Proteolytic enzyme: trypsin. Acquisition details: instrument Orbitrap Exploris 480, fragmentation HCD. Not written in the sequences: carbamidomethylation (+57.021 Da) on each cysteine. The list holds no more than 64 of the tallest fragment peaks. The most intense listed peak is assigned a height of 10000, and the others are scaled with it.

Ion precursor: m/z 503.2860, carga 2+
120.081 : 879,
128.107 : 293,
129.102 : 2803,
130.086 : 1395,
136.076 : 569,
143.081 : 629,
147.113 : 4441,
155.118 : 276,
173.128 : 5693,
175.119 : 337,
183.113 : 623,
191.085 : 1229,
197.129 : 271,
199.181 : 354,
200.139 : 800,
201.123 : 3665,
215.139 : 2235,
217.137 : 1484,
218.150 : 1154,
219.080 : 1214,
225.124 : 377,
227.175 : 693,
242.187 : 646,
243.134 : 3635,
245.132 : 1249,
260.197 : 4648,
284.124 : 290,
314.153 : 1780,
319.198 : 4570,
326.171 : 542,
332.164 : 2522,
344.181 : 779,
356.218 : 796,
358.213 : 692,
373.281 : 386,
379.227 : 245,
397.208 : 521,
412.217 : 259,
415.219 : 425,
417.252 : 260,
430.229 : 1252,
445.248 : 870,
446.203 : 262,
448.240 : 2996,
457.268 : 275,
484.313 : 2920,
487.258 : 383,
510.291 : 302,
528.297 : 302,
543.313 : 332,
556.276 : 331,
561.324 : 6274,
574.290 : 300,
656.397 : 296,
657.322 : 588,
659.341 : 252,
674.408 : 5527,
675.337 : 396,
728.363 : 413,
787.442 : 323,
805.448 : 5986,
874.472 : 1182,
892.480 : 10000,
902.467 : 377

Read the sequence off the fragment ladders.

The neutral mass is 1004.557 Da for the 2+ precursor at m/z 503.2860.

y ions read from the C-terminal end; the starting point is water plus a proton (19.018):
y1 147.113: +128.095 = K
y2 218.150: +71.037 = A
y3 319.198: +101.048 = T
y4 448.240: +129.042 = E
y5 561.324: +113.084 = L/I
y6 674.408: +113.084 = L/I
y7 805.448: +131.040 = M
y8 892.480: +87.032 = S
How far from the last y ion to MH+? 113.08 = L/I

b series | from N-terminus | start H+ (1.007):
b2 201.123: +200.116 = a gap that could be L/I + S, or T + V
b3 332.164: +131.041 = M
b4 445.248: +113.084 = L/I

Peptide: ISMLLETAK | calculated mass: 1004.558 Da. The steps do not tell L from I, so the letters chosen there are not shown by the ladders.

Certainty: 0.99
Peak assignments: y8 892.480, y5 561.324, y7 805.448, a2 173.128, y6 674.408, y3 319.198, y1 147.113, b2 201.123, int(LE) 243.134, y4 448.240, y1-H2O 129.102, b3 332.164, int(LE-CO) 215.139, b3-H2O 314.153, int(ML-CO) 217.137, y1-NH3 130.086, y4-H2O 430.229, int(ML) 245.132, int(SM-CO) 191.085, int(SM) 219.080, y8-H2O 874.472, y2 218.150, b4 445.248, y2-H2O 200.139, int(LLE) 356.218, int(LET) 344.181, int(LL) 227.175, int(MLL) 358.213, b2-H2O 183.113, int(LET-H2O) 326.171, int(LETA) 415.219, int(MLLE) 487.258, int(LE-H2O) 225.124, int(LL-CO) 199.181, y5-H2O 543.313, y7-H2O 787.442, y6-H2O 656.397, int(LLET) 457.268, a4 417.252